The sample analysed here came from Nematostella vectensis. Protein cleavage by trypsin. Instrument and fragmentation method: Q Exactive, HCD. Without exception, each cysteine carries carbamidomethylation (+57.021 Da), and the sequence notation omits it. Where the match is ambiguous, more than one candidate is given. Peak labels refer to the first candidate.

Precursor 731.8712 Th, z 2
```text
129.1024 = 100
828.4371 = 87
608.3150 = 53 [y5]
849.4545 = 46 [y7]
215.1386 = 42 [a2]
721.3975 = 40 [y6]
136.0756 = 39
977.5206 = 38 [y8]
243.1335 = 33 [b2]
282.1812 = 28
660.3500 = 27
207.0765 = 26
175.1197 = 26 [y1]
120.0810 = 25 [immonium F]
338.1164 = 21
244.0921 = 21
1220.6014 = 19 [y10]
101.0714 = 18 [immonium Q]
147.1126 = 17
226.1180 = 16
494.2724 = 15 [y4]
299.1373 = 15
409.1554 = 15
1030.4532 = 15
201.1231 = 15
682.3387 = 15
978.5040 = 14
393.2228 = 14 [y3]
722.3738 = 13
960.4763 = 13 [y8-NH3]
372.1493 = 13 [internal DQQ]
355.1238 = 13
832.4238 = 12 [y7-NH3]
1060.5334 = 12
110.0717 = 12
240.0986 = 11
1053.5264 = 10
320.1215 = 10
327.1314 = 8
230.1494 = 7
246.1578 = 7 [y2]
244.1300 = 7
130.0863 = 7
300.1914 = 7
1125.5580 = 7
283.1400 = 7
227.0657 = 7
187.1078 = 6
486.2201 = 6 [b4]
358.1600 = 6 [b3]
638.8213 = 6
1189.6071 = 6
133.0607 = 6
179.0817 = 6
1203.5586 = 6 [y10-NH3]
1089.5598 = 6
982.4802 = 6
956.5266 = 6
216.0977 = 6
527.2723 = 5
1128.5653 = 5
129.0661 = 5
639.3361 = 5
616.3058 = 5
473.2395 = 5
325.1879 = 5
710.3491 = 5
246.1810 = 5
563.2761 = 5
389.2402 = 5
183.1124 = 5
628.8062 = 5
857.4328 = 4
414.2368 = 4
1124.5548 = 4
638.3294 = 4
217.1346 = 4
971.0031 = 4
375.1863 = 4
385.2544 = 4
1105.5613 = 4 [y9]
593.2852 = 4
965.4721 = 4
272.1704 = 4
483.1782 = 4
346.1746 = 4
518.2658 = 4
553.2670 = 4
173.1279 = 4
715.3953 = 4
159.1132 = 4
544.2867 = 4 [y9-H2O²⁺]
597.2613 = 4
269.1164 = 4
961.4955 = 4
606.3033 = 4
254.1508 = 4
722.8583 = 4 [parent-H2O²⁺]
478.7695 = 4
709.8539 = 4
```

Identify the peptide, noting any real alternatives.
LEDQQQINTFAR
Estimated probability: 99%
Competing matches: -

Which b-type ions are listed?
b2, b3 and b4.

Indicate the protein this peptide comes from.
Prefoldin subunit 4 (NEMVEDRAFT_v1g174565, A7SUS0), residues 19 to 30.

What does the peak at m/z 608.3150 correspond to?
mz=608.3150; ion=y5; description=the last 5 residues (NTFAR), charge 1+

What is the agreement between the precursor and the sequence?
The mass error is +4.5 ppm, as the calculated m/z is 731.8679.